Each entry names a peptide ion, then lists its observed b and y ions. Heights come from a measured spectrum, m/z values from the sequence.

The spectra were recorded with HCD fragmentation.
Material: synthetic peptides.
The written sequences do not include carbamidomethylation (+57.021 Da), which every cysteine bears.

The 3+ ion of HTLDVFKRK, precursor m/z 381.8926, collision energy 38
(147.1128,7) <y1+>; (239.1139,89) <b2+>; (289.6923,16) <y4++>; (303.2139,98) <y2+>; (339.2265,6) <y5++>; (352.1979,15) <b3+>
(396.7400,4) <y6++>; (431.3089,86) <y3+>; (453.2820,2) <y7++>; (467.2249,88) <b4+>; (566.2933,7) <b5+>; (578.3773,100) <y4+>
(677.4457,19) <y5+>; (792.4727,30) <y6+>; (905.5567,2) <y7+>

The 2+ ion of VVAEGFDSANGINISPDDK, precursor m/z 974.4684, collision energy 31
(147.1128,6) <y1+>; (199.1441,43) <b2+>; (262.1397,31) <y2+>; (270.1812,23) <b3+>; (377.1667,16) <y3+>; (399.2238,6) <b4+>
(474.2195,100) <y4+>; (561.2515,90) <y5+>; (674.3356,17) <y6+>; (718.3406,3) <b7+>; (788.3785,38) <y7+>; (901.4625,5) <y8+>
(958.4840,21) <y9+>; (1072.5270,20) <y10+>; (1143.5641,12) <y11+>; (1230.5961,18) <y12+>; (1345.6230,19) <y13+>; (1492.6914,6) <y14+>
(1549.7129,16) <y15+>; (1749.7926,6) <y17+>

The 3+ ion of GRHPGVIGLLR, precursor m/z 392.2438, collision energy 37
(175.1190,48) <y1+>; (176.0980,8) <b3++>; (214.1299,65) <b2+>; (224.6244,8) <b4++>; (253.1351,46) <b5++>; (288.2030,11) <y2+>
(302.6693,4) <b6++>; (351.1888,100) <b3+>; (401.2871,9) <y3+>; (448.2415,1) <b4+>; (458.3085,100) <y4+>; (505.2630,44) <b5+>
(571.3926,47) <y5+>; (604.3314,16) <b6+>; (670.4610,9) <y6+>; (727.4825,21) <y7+>; (774.4370,1) <b8+>; (824.5353,2) <y8+>

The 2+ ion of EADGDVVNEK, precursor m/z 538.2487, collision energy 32
(147.1128,20) <y1+>; (201.0870,16) <b2+>; (276.1554,22) <y2+>; (294.6712,2) <y5++>; (316.1139,2) <b3+>; (390.1983,90) <y3+>
(438.2089,2) <y8++>; (489.2667,100) <y4+>; (588.3351,68) <y5+>; (703.3621,30) <y6+>; (760.3835,51) <y7+>; (875.4105,59) <y8+>
(946.4476,13) <y9+>

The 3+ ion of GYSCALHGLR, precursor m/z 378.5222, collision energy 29
(175.1190,26) <y1+>; (221.0921,12) <b2+>; (241.6453,41) <y4++>; (288.2030,6) <y2+>; (298.1874,13) <y5++>; (333.7059,17) <y6++>
(345.2245,71) <y3+>; (413.7213,30) <y7++>; (457.2373,45) <y8++>; (482.2834,100) <y4+>; (595.3674,60) <y5+>; (666.4045,94) <y6+>
(826.4352,4) <y7+>

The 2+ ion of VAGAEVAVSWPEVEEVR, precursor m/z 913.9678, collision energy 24
(171.1128,2) <b2+>; (175.1190,17) <y1+>; (228.1343,6) <b3+>; (274.1874,3) <y2+>; (299.1714,6) <b4+>; (403.2299,9) <y3+>
(428.2140,34) <b5+>; (527.2824,32) <b6+>; (532.2725,14) <y4+>; (598.3195,53) <b7+>; (631.3409,4) <y5+>; (697.3879,31) <b8+>
(760.3835,3) <y6+>; (784.4199,9) <b9+>; (857.4363,100) <y7+>; (864.4336,74) <y16++>; (970.4993,6) <b10+>; (1043.5156,48) <y8+>
(1130.5476,93) <y9+>; (1229.6161,38) <y10+>; (1300.6532,50) <y11+>; (1399.7216,15) <y12+>; (1528.7642,7) <y13+>; (1652.8167,3) <b16+>

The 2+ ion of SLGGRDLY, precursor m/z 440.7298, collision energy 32
(182.0812,9) <y1+>; (201.1234,9) <b2+>; (471.2674,2) <b5+>; (586.2944,4) <b6+>; (623.3148,4) <y5+>; (680.3362,100) <y6+>
(699.3784,2) <b7+>; (793.4203,2) <y7+>

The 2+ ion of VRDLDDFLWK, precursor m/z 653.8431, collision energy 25
(147.1128,36) <y1+>; (256.1768,7) <b2+>; (333.1921,65) <y2+>; (371.2037,6) <b3+>; (431.2087,3) <b7++>; (446.2762,8) <y3+>
(484.2878,2) <b4+>; (487.7507,5) <b8++>; (580.7904,8) <b9++>; (593.3446,44) <y4+>; (599.3148,33) <b5+>; (708.3715,26) <y5+>
(714.3417,63) <b6+>; (861.4101,26) <b7+>; (936.4825,4) <y7+>; (974.4942,100) <b8+>; (1051.5095,8) <y8+>; (1160.5735,46) <b9+>